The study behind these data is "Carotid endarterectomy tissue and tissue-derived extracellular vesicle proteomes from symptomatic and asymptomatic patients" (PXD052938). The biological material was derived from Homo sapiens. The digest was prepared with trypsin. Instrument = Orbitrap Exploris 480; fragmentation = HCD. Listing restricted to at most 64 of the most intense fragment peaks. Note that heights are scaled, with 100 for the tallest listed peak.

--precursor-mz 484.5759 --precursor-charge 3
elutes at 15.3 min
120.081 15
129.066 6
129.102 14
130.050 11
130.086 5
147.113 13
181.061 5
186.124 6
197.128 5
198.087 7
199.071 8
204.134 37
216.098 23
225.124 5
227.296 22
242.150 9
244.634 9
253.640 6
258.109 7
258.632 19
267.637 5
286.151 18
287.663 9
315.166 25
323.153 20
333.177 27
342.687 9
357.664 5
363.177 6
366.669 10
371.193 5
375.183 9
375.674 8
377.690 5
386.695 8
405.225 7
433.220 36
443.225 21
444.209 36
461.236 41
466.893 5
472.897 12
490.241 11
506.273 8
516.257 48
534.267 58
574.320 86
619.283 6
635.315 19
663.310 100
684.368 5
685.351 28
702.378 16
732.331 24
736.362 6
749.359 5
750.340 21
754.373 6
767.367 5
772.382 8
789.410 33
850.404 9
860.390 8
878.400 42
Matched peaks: y1+ +K 147.11, y2+ +G 204.13, y3+ +E 333.18, y4+ +Q 461.24, y5+ +L 574.32, y5++ 287.66, y6+ +Q 702.38, y7+ +S 789.41, b2+ +RE 286.15, b3+ +F 433.22, b4+ +T 534.27, b4++ 267.64, b5+ +E 663.31, b6+ +S 750.34, b6++ 375.67, b7+ +Q 878.40, y1-H2O+ 129.10, y1-NH3+ 130.09, y2-H2O+ 186.12, y3-H2O+ 315.17, y4-H2O+ 443.23, y4-NH3+ 444.21, y6-H2O+ 684.37, y6-NH3+ 685.35, y6-H2O++ 342.69, y7-NH3+ 772.38, y7-NH3++ 386.70, b4-H2O+ 516.26, b4-H2O++ 258.63, b5-H2O++ 323.15, b6-H2O+ 732.33, b6-H2O++ 366.67, b7-H2O+ 860.39, a3+ 405.23, a4+ 506.27, a5+ 635.32, a7+ 850.40, internal-SQ-H2O 198.09, internal-SQ 216.10, internal-QL 242.15, internal-QE 258.11, internal-LQE 371.19, imm(F) 120.08
Candidates, best first:
1) REFTESQLQEGK (prob. 99%)
Molecular formula: C61H98N18O23
Calculated mass: 1450.7052 Da
Mass error: +0.4 ppm
Share of listed intensity explained: 86%
Bonds covered: 10 of 11
From protein: Transgelin (TAGLN, Q01995)
Location: 161-172
Protein's organism: Homo sapiens
Order not fixed by the main ion series: R1-E2